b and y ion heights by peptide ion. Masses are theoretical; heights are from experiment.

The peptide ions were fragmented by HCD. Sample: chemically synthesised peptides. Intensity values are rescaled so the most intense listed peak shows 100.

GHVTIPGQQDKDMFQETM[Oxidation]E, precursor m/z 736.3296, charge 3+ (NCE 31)
148.060 39 y1
195.088 100 b2
294.156 67 b3
295.096 97 y2
395.204 49 b4
396.144 42 y3
508.288 68 b5
605.341 3 b6
638.818 14 b12++
704.338 26 b13++
777.872 19 b14++
790.421 7 b8
841.901 17 b15++
850.351 5 y14++
906.423 11 b16++
1030.464 4 b18++

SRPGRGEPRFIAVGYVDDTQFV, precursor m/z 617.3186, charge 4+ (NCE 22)
118.086 2 y1
265.155 19 y2
370.694 1 b7++
393.213 1 y3
475.269 1 b13+++
494.261 1 y4
548.630 3 b15+++
581.653 9 b16+++
611.337 1 b6
619.995 5 b17+++
658.338 14 b18+++
692.020 13 b19+++
734.707 100 b20+++
783.729 9 b21+++

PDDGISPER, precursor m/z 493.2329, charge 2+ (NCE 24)
175.119 8 y1
213.087 39 b2
328.114 31 b3
385.135 20 b4
401.214 22 y3
488.246 100 y4
498.219 27 b5
585.251 9 b6
601.330 13 y5
658.352 36 y6
773.379 81 y7
811.347 3 b8
888.406 71 y8

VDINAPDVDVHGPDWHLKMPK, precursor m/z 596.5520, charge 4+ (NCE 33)
147.113 21 y1
215.103 74 b2
244.166 92 y2
328.187 4 b3
375.206 35 y3
377.226 4 y6++
442.230 4 b4
470.265 33 y7++
482.255 3 y12+++
503.301 18 y4
513.267 10 b5
553.621 3 y14+++
576.305 3 y9++
604.816 29 y10++
616.385 24 y5
624.314 100 y16+++
647.993 12 y17+++
665.325 5 b13++
673.345 41 y11++
722.880 23 y12++
753.444 14 y6
780.393 28 y13++
829.927 37 y14++
887.441 44 y15++
935.967 82 y16++
939.523 14 y7
971.486 19 y17++
1028.507 10 y18++
1151.603 13 y9
1208.625 33 y10
1345.683 11 y11

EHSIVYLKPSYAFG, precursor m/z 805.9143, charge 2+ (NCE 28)
223.108 40 y2
267.109 100 b2
354.141 43 b3
467.225 33 b4
566.293 47 b5
641.293 59 y6
694.864 14 b12++
729.357 18 b6
768.398 32 b13++
769.388 45 y7
842.441 27 b7
882.472 34 y8
1045.535 54 y9
1144.604 50 y10
1257.688 19 y11
1344.720 66 y12

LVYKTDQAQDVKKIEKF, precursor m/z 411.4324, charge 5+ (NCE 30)
166.086 100 y1
213.160 34 b2
294.181 54 y2
297.860 35 y7+++
332.705 13 y5++
396.753 45 y6++
402.568 4 y10+++
423.224 23 y3
446.287 74 y7++
483.596 5 y12+++
503.800 45 y8++
504.318 22 b4
536.308 26 y4
559.977 47 y14+++
567.830 32 y9++
603.348 55 y10++
614.332 50 y15+++
664.403 43 y5
667.377 16 y11++
724.891 15 y12++
775.415 63 y13++
792.498 20 y6
839.462 9 y14++
891.566 7 y7
1006.593 13 y8
1205.689 4 y10

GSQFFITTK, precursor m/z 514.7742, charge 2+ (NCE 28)
145.061 17 b2
147.113 11 y1
248.160 15 y2
273.119 13 b3
305.184 4 y5++
349.208 55 y3
378.718 1 y6++
420.188 6 b4
442.747 6 y7++
462.292 28 y4
567.256 3 b5
609.361 62 y5
756.429 100 y6
781.388 1 b7
884.488 20 y7